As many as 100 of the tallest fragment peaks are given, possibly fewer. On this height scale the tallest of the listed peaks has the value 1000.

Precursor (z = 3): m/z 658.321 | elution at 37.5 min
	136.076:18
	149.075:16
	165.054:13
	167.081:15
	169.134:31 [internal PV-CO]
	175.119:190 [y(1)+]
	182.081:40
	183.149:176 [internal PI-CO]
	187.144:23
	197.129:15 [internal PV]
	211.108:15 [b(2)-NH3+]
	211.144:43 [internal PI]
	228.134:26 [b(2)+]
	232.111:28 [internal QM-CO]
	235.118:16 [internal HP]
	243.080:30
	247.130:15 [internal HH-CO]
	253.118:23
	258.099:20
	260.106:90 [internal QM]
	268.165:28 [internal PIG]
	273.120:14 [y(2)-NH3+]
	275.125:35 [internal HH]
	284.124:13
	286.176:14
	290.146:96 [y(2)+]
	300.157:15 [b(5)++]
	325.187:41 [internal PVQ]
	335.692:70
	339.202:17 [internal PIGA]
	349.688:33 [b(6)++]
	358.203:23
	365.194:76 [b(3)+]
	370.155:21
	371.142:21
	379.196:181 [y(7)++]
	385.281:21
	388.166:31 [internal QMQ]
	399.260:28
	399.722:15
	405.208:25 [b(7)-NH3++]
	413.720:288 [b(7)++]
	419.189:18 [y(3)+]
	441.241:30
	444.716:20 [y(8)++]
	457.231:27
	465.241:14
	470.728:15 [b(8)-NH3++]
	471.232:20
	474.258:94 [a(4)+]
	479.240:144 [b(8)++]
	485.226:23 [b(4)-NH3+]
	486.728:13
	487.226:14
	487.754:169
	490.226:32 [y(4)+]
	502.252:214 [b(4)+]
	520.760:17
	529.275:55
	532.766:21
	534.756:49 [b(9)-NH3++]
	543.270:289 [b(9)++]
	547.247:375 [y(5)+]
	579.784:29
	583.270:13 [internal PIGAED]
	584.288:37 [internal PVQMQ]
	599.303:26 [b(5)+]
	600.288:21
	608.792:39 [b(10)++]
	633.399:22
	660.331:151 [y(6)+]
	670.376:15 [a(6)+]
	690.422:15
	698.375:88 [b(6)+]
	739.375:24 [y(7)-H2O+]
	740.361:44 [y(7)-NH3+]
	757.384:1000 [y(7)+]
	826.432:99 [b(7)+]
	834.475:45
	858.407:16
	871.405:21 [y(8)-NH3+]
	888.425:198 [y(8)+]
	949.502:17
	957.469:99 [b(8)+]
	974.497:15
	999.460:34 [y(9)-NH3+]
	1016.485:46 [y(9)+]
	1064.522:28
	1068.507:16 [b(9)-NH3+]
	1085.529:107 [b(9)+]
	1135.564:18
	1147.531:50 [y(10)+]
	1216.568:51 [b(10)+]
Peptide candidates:
* LNHHPVQMQMPIGAEDR	0.99
Modifications: none | Molecular formula: C83H133N27O25S2 | Theoretical neutral mass: 1971.9407 Da | Explained intensity: 83% | Source protein: Elongation factor G 1 (fusA1, Q1D9P5) | Location: 158-174 | Precursor neutral mass: 1971.941 Da

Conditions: This sample is of Myxococcus xanthus DK 1622 origin. Recorded for this sample: strain: DK1622 derivative. Proteolytic enzyme: trypsin. Mass spectrometer used: Q Exactive.